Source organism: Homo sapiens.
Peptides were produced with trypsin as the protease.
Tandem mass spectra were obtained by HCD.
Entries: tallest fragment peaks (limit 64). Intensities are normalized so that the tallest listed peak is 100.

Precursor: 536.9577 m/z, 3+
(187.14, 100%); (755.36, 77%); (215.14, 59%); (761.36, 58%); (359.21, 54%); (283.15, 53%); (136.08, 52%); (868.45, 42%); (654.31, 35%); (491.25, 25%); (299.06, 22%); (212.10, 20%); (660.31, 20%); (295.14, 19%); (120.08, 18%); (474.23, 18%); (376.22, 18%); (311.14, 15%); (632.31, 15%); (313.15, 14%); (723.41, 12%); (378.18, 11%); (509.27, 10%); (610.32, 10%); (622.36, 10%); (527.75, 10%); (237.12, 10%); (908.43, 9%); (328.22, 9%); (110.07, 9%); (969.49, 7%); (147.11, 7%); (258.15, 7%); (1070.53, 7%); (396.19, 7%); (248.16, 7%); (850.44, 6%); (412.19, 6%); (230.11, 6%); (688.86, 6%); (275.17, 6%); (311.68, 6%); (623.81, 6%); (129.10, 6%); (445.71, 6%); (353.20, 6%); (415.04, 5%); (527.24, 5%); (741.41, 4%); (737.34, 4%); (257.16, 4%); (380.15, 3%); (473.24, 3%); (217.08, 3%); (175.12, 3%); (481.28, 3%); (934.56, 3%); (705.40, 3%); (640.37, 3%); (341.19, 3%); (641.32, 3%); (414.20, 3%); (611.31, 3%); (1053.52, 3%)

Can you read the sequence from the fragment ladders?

Precursor at m/z 536.9577 and 3+, hence neutral mass 1607.851 Da.

y ladder, read from the C-terminal end, beginning with water plus a proton (19.018):
y1 147.11: +128.09 = K
y2 275.17: +128.06 = Q
y3 376.22: +101.05 = T
y4 491.25: +115.03 = D
y5 654.31: +163.06 = Y
y6 755.36: +101.05 = T
y7 868.45: +113.09 = L/I
y8 969.49: +101.04 = T
y9 1070.53: +101.04 = T
Last y ion to MH+: 538.33 = residues not identified by this step

b series (read from the N-terminus; start 1.007, a proton):
b2 215.14: +214.13 = a gap, perhaps L/I + T
b3 328.22: +113.08 = L/I
b? 640.37: +312.15 = residues not identified by this step
b? 741.41: +101.04 = T

The complement of y 1070.53 lies 211.12 from b 328.22: residues not identified by this step

Together the steps give {214.13}L{211.12}TTLTYDTQK, with each open stretch written as its mass. L = Leu or Ile.

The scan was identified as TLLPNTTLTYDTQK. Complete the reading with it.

214.13 Da is TL, whose residues add up to 214.132.
211.12 Da is PN, whose residues add up to 211.096.
Peptide mass: 1607.841 Da (calculated).

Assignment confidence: almost certain, 99%
What each peak is:
y1 147.11
y2 275.17
y3 376.22
y4 491.25
y5 654.31
y6 755.36
y6(2+) 378.18
y7 868.45
y8 969.49
y9 1070.53
y11(2+) 641.32
b2 215.14
b3 328.22
b6 640.37
b7 741.41
y1-H2O 129.10
y2-H2O 257.16
y2-NH3 258.15
y4-H2O 473.24
y4-H2O(2+) 237.12
y6-H2O 737.34
y7-H2O 850.44
y9-NH3 1053.52
y11-H2O(2+) 632.31
y12-H2O(2+) 688.86
b6-H2O 622.36
b7-H2O 723.41
a2 187.14
int PN 212.10
int DT 217.08
int TQ 230.11
int PNT-H2O 295.14
int PNT 313.15
int TYD 380.15
int PNTT 414.20
imm(Y) 136.08